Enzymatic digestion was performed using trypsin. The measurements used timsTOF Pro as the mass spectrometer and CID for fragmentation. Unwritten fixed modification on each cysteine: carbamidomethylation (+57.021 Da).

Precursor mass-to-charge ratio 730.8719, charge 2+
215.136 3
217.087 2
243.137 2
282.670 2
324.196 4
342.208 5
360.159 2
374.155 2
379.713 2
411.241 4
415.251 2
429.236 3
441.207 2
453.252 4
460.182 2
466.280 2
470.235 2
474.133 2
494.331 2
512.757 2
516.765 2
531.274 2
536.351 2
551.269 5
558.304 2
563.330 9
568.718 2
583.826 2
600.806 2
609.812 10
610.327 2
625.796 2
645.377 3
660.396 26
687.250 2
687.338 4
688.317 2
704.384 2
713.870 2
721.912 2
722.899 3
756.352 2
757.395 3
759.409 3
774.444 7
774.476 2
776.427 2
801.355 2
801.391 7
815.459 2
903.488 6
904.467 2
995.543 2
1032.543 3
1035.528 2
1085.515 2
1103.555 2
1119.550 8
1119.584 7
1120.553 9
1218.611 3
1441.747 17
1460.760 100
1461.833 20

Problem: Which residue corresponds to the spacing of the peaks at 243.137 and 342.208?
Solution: The spacing comes out at 99.071. That corresponds to valine (V), residue mass 99.068.

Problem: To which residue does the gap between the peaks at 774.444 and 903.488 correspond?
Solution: gap=129.044; residue=glutamate (E); residue mass=129.043

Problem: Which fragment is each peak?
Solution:
466.280 → y3 +KYR
563.330 → y4 +P
660.396 → y5 +P
774.444 → y6 +N
903.488 → y7 +E
516.765 → y8 2+ +E
1119.550 → y9 +S
1218.611 → y10 +V
609.812 → y10 2+
243.137 → b2 +EL
342.208 → b3 +V
429.236 → b4 +S
801.355 → b7 +EEN
757.395 → y6-NH3
551.269 → y9-H2O 2+
600.806 → y10-H2O 2+
324.196 → b3-H2O
215.136 → a2
1120.553 → y9 isotope

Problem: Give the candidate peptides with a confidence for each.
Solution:
1. ELVSEENPPKYR - 99%

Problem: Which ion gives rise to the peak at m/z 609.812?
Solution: The signal at m/z 609.812 corresponds to y10 2+, namely the last 10 residues (VSEENPPKYR), charge 2+.

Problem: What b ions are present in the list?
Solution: b2, b3, b4 and b7.

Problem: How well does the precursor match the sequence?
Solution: A theoretical m/z of 730.8726 puts the error at -1.0 ppm.

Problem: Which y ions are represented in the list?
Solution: y3, y4, y5, y6, y7, y8, y9 and y10.